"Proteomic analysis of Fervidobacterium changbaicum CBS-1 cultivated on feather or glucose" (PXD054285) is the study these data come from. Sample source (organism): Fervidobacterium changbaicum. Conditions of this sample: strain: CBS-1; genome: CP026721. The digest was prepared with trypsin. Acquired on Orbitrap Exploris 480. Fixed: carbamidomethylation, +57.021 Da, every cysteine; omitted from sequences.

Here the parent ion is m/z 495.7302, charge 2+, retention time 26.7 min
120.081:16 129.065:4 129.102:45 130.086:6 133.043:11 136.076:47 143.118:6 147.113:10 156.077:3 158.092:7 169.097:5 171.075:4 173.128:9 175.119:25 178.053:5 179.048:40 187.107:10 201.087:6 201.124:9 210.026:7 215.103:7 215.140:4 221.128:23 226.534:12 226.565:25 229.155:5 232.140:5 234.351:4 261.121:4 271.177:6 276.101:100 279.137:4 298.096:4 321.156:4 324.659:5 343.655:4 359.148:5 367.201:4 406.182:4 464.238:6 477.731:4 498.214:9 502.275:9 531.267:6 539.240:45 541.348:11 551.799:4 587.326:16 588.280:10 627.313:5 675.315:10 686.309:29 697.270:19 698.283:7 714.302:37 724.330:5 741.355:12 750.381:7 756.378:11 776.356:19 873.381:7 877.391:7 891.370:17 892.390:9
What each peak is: 136.076 = immonium Y; 158.092 = y1-NH3; 175.119 = y1; 187.107 = a2; 215.103 = b2; 321.156 = y2-NH3; 588.280 = y4; 675.315 = y5; 776.356 = y6; 873.381 = y7-H2O; 891.370 = y7
Candidate: VDTSSYYR (firm, 99%)
Modified residues: none | Molecular formula: C43H63N11O16 | Calculated monoisotopic mass: 989.4454 Da | Explained intensity: 20% | Protein: GGDEF domain-containing protein (CBS1_02110, A0ABX5QQD4) | Protein positions: 195-202 | Neutral mass: 989.446 Da